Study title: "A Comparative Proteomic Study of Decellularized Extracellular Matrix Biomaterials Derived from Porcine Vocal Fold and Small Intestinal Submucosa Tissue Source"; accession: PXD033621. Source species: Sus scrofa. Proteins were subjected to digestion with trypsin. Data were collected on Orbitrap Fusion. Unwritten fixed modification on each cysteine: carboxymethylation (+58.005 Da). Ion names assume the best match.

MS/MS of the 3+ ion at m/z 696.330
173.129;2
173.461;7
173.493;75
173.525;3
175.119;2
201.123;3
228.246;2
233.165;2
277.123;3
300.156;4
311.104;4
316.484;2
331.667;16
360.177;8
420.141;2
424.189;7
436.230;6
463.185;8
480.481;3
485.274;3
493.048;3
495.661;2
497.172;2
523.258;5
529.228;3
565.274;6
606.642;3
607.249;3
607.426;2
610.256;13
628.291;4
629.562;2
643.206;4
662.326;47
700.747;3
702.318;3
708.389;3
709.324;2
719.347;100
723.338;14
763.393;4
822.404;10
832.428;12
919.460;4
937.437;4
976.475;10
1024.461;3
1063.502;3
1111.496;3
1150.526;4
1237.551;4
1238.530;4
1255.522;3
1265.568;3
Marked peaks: 175.12 -> y1 +R, 436.23 -> y3 +NF, 565.27 -> y4 +E, 662.33 -> y5 +P, 331.67 -> y5^2+, 719.35 -> y6 +G, 360.18 -> y6^2+, 832.43 -> y7 +I, 919.46 -> y8 +S, 976.48 -> y9 +G, 1063.50 -> y10 +S, 1265.57 -> y12 +DS, 300.16 -> b3 +ADI, 463.19 -> b4 +M[+31.9898], 610.26 -> b5 +F, 723.34 -> b6 +L, 822.40 -> b7 +V, 937.44 -> b8 +D, 1024.46 -> b9 +S, 1111.50 -> b10 +S, 702.32 -> y6-NH3, 523.26 -> y10-H2O^2+, 1237.55 -> b12-H2O, 173.13 -> int(SI-CO), 201.12 -> int(SI), 277.12 -> int(IM[+31.9898]), 311.10 -> int(M[+31.9898]F), 424.19 -> int(IM[+31.9898]F)
Peptide call: ADIM[+31.9898]FLVDSSGSIGPENFR (strong, 90%)
Mods: dioxidation on M4
Molecular formula: C90H139N23O32S
Calculated monoisotopic mass: 2085.9677 Da
Share of listed intensity explained: 67%
Bonds covered: 15 of 18
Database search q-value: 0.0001
Measured neutral mass: 2085.968 Da
Order taken from the database: A1-I3, N17-F18